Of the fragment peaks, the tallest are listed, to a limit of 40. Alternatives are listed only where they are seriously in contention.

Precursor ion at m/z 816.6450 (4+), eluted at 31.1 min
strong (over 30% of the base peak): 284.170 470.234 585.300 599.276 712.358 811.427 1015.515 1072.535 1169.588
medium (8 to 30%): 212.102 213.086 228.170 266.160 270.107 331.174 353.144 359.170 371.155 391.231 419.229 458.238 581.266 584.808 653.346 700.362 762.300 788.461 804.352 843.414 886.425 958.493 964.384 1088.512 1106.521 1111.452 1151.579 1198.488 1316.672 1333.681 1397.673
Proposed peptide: VKYVNAIHSSSFPDGTYGGNPGGFVIEGEHK
Conf.: 0.90
PTMs: none | Elemental formula: C147H215N39O46 | Theoretical neutral mass: 3262.5683 Da | Precursor mass error: -5.3 ppm | Explained intensity: 77% | Bond coverage: 14 of 30 | Precursor neutral mass: 3262.551 Da | Residues whose order the peaks leave open: V1-K2, V4-I7, H8-F12, P13-Y17, G18-N20, G28-E29, H30-K31
Marked peaks: 212.102 (internal-NP), 213.086 (internal-PD), 228.170 (b2), 266.160 (y2-H2O), 270.107 (internal-PDG), 284.170 (y2), 359.170 (internal-PGGF), 371.155 (internal-PDGT), 391.231 (b3), 458.238 (internal-PGGFV), 470.234 (y4), 581.266 (y5-H2O), 584.808 (b11-H2O++), 585.300 (y11++), 599.276 (y5), 712.358 (y6), 788.461 (b7), 811.427 (y7), 843.414 (b16-H2O++), 958.493 (y8), 1015.515 (y9), 1072.535 (y10), 1151.579 (y11-H2O), 1169.588 (y11), 1333.681 (b12), 1397.673 (y14)

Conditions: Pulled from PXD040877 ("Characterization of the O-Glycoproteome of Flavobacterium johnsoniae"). The sample originates from Flavobacterium johnsoniae UW101. Experimental condition: strain: UW101; material: soluble fraction; extract: SDS-PAGE gel bands, trypsin digest. Digest: trypsin. Measurements were performed with Orbitrap Fusion Lumos as the instrument.